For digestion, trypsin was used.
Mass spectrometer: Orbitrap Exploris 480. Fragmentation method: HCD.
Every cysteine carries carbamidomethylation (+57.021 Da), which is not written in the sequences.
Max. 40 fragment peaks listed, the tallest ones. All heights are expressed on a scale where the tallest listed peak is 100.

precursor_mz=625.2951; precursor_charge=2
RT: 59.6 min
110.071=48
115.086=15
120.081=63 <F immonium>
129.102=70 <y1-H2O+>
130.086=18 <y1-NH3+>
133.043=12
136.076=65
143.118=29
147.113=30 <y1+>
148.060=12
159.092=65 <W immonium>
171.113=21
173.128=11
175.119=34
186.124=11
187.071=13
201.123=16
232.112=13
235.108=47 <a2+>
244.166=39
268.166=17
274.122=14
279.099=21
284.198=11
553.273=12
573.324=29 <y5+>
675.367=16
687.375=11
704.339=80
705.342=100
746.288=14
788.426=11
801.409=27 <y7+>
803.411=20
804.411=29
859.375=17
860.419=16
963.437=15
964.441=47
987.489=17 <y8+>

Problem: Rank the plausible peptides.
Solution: DFWNNPESIK (0.99)